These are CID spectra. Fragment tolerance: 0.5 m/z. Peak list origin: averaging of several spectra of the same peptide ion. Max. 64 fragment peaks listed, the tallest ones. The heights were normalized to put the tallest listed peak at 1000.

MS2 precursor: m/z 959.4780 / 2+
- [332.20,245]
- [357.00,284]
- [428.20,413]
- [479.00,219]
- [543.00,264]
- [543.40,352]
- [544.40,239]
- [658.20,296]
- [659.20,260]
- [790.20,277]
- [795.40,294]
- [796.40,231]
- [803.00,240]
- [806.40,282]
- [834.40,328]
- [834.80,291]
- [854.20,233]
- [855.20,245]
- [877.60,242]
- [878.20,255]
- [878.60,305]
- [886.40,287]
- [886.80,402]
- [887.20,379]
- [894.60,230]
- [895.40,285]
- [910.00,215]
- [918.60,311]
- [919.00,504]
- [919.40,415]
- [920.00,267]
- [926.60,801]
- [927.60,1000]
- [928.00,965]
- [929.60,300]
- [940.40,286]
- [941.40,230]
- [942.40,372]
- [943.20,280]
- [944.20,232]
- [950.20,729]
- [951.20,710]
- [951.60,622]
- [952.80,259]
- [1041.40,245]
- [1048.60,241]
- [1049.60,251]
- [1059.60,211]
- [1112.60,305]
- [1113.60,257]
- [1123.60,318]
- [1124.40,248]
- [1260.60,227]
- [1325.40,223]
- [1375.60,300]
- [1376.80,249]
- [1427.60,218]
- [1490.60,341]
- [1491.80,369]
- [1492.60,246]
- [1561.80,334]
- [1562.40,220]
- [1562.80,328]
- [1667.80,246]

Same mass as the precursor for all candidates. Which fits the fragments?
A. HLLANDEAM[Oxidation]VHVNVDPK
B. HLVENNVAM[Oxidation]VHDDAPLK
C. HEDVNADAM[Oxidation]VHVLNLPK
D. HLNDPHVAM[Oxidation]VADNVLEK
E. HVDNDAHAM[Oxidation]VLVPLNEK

Answer B: HLVENNVAM[Oxidation]VHDDAPLK. b and y ions that find a matching peak: 3 for A, 20 for B, 4 for C, 5 for D and 1 for E.

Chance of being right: 99%
Peak identities: 332.20: b3-H2O | 428.20: y4 | 543.40: y5 | 658.20: y6 | 795.40: y7 | 806.40: b7 | 834.40: y15^2+ | 877.60: b8 | 886.40: b16^2+ | 894.60: y8 | 950.20: parent-H2O^2+ | 1041.40: y9 | 1112.60: y10 | 1113.60: y10 M+1 | 1123.60: b10 | 1124.40: b10 M+1 | 1260.60: b11 | 1375.60: b12 | 1490.60: b13 | 1561.80: b14 | 1667.80: y15